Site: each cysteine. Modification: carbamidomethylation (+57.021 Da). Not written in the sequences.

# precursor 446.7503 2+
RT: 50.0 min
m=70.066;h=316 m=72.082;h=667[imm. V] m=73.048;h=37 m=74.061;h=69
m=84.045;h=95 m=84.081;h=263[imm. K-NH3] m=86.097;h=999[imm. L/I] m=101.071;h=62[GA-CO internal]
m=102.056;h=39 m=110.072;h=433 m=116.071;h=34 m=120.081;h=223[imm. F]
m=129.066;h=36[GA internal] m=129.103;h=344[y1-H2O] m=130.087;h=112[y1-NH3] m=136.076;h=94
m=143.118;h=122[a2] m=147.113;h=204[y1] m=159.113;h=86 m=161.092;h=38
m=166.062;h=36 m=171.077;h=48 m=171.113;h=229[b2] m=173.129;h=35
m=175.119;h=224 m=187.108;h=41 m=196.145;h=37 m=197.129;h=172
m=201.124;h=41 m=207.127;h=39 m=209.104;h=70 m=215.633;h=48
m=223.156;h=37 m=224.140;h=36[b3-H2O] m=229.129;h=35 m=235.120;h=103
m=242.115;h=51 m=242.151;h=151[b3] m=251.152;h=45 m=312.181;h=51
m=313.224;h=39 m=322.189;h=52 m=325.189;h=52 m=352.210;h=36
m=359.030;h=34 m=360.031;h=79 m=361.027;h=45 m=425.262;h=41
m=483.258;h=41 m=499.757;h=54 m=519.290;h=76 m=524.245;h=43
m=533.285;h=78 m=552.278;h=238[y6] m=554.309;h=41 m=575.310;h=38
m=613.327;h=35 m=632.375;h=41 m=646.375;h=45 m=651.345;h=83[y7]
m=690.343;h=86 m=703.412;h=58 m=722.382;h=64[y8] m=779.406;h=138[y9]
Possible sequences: {"LGAVGGSGFK": 0.99}
PTMs: none; Chemical formula: C40H65N11O12; Intensity explained: 54%; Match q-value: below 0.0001; Protein match: Elongator complex protein 1 (ELP1, O95163); Protein positions: 465-474; Protein's organism: Homo sapiens; Residues whose order the peaks leave open: G5-F9

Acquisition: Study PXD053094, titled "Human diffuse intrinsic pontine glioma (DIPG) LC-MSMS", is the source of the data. Sample species: Homo sapiens. The sample: material: anti-Flag immunoprecipitate from whole-cell lysate; extract: Flag affinity pull-down, SDS-PAGE gel bands. The proteins were cleaved with trypsin. Acquisition: HCD on Q Exactive HF.